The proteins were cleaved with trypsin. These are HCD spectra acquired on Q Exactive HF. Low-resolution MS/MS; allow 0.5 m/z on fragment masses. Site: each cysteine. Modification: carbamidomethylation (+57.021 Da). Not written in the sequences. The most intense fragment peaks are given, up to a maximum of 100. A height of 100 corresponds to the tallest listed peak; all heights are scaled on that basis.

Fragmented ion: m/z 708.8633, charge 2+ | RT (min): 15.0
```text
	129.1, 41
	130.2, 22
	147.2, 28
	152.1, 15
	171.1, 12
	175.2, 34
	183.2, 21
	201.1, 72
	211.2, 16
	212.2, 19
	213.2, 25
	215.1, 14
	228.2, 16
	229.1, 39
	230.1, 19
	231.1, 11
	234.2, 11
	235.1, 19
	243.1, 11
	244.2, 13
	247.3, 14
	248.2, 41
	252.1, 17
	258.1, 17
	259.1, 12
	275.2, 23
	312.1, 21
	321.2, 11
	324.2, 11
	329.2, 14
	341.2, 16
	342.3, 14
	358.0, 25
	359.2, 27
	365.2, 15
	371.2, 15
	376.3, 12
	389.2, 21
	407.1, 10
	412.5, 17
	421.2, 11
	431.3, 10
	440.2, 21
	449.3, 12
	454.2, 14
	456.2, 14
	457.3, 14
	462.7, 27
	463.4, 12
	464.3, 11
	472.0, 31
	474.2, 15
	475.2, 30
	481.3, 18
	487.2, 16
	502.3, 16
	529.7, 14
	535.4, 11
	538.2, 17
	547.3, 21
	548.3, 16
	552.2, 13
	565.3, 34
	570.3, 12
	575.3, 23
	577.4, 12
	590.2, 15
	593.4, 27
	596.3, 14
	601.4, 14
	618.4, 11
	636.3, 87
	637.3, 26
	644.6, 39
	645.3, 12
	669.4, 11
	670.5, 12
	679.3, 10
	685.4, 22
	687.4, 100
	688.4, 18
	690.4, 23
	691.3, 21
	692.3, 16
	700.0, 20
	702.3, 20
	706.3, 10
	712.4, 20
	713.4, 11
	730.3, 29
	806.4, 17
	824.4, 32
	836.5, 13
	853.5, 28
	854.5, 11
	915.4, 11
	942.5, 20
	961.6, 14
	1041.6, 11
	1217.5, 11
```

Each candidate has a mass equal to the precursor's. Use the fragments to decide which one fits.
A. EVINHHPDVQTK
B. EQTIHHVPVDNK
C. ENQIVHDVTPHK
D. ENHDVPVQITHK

A, i.e. EVINHHPDVQTK. Matched b and y ion counts: 22 for A, 11 for B, 5 for C and 5 for D.

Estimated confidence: secure
Marked peaks: {"129.1": "y1-H2O", "147.2": "y1", "201.1": "a2", "211.2": "b2-H2O", "229.1": "b2", "248.2": "y2", "324.2": "b3-H2O", "359.2": "y3-NH3", "376.3": "y3", "456.2": "b4", "457.3": "y4-H2O", "472.0": "b8++", "475.2": "y4", "481.3": "y8++", "538.2": "y9++", "565.3": "a5", "575.3": "b5-H2O", "590.2": "y5", "593.4": "b5", "636.3": "b11++", "644.6": "y11++", "687.4": "y6", "688.4": "y6 isotope", "700.0": "prec-H2O++", "712.4": "b6-H2O", "713.4": "b6-H2O isotope", "730.3": "b6", "806.4": "y7-H2O", "824.4": "y7", "961.6": "y8", "1041.6": "b9"}